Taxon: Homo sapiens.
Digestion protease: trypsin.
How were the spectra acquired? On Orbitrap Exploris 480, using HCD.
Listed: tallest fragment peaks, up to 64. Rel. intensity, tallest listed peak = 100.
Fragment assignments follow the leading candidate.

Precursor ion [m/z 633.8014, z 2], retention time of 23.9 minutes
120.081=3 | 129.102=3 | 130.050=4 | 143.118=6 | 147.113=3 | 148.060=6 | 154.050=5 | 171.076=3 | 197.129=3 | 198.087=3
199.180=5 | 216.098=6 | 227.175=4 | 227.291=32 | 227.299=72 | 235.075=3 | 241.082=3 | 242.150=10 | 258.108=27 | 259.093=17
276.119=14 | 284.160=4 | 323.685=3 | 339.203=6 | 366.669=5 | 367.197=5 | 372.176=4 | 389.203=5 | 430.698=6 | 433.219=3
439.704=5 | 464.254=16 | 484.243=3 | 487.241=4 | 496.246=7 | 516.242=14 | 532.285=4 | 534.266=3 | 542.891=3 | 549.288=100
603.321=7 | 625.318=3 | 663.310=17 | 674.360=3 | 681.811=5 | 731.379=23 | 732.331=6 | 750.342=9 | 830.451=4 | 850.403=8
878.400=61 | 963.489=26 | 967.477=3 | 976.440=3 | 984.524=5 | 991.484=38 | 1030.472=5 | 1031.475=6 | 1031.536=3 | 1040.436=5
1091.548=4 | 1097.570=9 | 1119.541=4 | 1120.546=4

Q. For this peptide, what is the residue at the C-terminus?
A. E (glutamate).

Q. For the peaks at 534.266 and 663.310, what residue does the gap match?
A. Gap 129.044: glutamate (E), residue mass 129.043.

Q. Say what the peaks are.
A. 148.060 (y1 +E) | 276.119 (y2 +Q) | 389.203 (y3 +L) | 433.219 (b3 +REF) | 534.266 (b4 +T) | 663.310 (b5 +E) | 750.342 (b6 +S) | 878.400 (b7 +Q) | 439.704 (b7++) | 991.484 (b8 +L) | 496.246 (b8++) | 1119.541 (b9 +Q) | 130.050 (y1-H2O) | 258.108 (y2-H2O) | 259.093 (y2-NH3) | 372.176 (y3-NH3) | 732.331 (b6-H2O) | 366.669 (b6-H2O++) | 430.698 (b7-H2O++) | 487.241 (b8-H2O++) | 850.403 (a7) | 963.489 (a8) | 1091.548 (a9) | 120.081 (imm F) | 1120.546 (b9 isotope)

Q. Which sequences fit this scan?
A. REFTESQLQE (secure, 99%)

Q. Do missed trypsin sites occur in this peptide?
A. 1 left uncut: after R1.

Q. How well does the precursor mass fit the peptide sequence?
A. Compared with the calculated m/z (633.8017), the error amounts to -0.4 ppm.

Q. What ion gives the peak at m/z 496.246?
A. What appears at m/z 496.246 is b8++, namely the first 8 residues (REFTESQL), charge 2+.

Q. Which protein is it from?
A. Transgelin (TAGLN, Q01995), residues 161 to 170.